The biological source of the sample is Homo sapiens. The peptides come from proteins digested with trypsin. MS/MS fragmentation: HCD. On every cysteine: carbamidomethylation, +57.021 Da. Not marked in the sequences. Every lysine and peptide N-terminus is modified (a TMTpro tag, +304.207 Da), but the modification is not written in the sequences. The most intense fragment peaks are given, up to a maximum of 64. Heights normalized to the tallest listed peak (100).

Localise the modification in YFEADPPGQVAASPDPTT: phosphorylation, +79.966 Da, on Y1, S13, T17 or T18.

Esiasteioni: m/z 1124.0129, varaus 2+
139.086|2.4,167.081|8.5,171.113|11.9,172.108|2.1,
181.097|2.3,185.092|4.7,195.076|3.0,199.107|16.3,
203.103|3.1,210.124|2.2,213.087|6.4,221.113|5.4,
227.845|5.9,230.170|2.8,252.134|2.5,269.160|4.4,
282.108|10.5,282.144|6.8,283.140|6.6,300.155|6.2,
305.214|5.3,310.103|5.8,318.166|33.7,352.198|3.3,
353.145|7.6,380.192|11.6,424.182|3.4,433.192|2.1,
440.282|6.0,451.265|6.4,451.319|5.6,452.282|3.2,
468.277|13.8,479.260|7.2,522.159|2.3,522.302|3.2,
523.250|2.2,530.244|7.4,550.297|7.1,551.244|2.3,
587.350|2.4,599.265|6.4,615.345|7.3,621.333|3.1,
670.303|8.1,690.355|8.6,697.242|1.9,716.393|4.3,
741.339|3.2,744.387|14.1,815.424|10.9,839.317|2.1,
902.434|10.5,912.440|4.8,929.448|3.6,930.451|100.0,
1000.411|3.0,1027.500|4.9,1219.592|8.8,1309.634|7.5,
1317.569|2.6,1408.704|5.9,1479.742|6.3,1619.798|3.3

Judged by y2 at 221.113, y3 at 318.166 and y5 at 530.244, the fit is to S13 and not to T17. Placement on S13 fits y2 at 221.113, y3 at 318.166 and y5 at 530.244; placement on T18 does not. Ion evidence (b1 at 468.277, b3 at 744.387 and b5 at 930.451) fits S13, not Y1. The peptide is YFEADPPGQVAAS[Phospho]PDPTT, with the modification on S13.

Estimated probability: 99%
Annotation: {"internal VA": 171.113, "internal PT-18": 181.097, "internal DP-28": 185.092, "internal PT": 199.107, "y2-18": 203.103, "internal DP": 213.087, "y2": 221.113, "internal PPG": 252.134, "internal PGQ": 283.140, "y3-18": 300.155, "cleaved tag": 305.214, "y3": 318.166, "internal PPGQ": 380.192, "y4": 433.192, "a1": 440.282, "b1": 468.277, "internal PPGQV": 479.260, "y5": 530.244, "internal PPGQVA": 550.297, "a2": 587.350, "y6-98": 599.265, "b2": 615.345, "y7-98": 670.303, "y6": 697.242, "a3": 716.393, "y8-98": 741.339, "b3": 744.387, "b4": 815.424, "y8": 839.317, "b5-18": 912.440, "b5": 930.451, "b6": 1027.500, "y13-98": 1219.592, "b9": 1309.634, "y13": 1317.569, "b10": 1408.704, "b11": 1479.742, "b13-98": 1619.798}